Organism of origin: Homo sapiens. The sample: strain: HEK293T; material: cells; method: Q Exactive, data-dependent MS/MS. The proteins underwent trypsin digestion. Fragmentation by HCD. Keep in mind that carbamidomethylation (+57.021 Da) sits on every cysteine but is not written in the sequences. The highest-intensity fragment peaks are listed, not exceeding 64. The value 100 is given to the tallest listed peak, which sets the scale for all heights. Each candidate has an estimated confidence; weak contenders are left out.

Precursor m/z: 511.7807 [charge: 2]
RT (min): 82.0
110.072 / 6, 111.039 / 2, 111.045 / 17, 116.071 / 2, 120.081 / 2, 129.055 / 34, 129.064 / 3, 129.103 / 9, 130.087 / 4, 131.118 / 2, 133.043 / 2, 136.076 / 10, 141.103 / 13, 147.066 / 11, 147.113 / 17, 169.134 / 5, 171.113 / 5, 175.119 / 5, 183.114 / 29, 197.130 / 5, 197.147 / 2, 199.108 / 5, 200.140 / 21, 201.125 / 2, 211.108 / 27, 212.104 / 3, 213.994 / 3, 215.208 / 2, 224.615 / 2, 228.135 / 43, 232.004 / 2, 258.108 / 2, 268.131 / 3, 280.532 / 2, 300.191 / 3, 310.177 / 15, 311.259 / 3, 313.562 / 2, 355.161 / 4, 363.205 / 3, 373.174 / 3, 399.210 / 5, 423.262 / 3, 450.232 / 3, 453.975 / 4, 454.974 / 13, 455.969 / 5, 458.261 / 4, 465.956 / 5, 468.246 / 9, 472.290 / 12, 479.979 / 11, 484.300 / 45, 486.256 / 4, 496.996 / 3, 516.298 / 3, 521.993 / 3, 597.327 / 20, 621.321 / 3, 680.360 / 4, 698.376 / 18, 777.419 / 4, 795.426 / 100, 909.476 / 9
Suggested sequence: INPTSSLYK (0.99)
Modifications: none; Calculated mass: 1021.5444 Da; Precursor error: +2.4 ppm; Intensity explained: 57%; Bond coverage: 7 of 8; Species: Homo sapiens; Measured neutral mass: 1021.547 Da
Matched peaks:
110.072 / 6 = ?, 111.039 / 2 = ?, 111.045 / 17 = ?, 116.071 / 2 = ?, 120.081 / 2 = ?, 129.055 / 34 = ?, 129.064 / 3 = ?, 129.103 / 9 = y1-H2O+, 130.087 / 4 = y1-NH3+, 131.118 / 2 = ?, 133.043 / 2 = ?, 136.076 / 10 = Imm-Y, 141.103 / 13 = ?, 147.066 / 11 = ?, 147.113 / 17 = y1+, 169.134 / 5 = ?, 171.113 / 5 = internal PT-CO, 175.119 / 5 = ?, 183.114 / 29 = internal SL-H2O, 197.130 / 5 = ?, 197.147 / 2 = ?, 199.108 / 5 = internal PT, 200.140 / 21 = a2+, 201.125 / 2 = internal SL, 211.108 / 27 = b2-NH3+, 212.104 / 3 = internal NP, 213.994 / 3 = ?, 215.208 / 2 = ?, 224.615 / 2 = ?, 228.135 / 43 = b2+, 232.004 / 2 = ?, 258.108 / 2 = ?, 268.131 / 3 = ?, 280.532 / 2 = ?, 300.191 / 3 = ?, 310.177 / 15 = y2+, 311.259 / 3 = ?, 313.562 / 2 = ?, 355.161 / 4 = ?, 363.205 / 3 = ?, 373.174 / 3 = internal PTSS, 399.210 / 5 = ?, 423.262 / 3 = y3+, 450.232 / 3 = ?, 453.975 / 4 = ?, 454.974 / 13 = ?, 455.969 / 5 = ?, 458.261 / 4 = ?, 465.956 / 5 = ?, 468.246 / 9 = ?, 472.290 / 12 = ?, 479.979 / 11 = ?, 484.300 / 45 = ?, 486.256 / 4 = internal PTSSL, 496.996 / 3 = ?, 516.298 / 3 = ?, 521.993 / 3 = ?, 597.327 / 20 = y5+, 621.321 / 3 = ?, 680.360 / 4 = y6-H2O+, 698.376 / 18 = y6+, 777.419 / 4 = y7-H2O+, 795.426 / 100 = y7+, 909.476 / 9 = y8+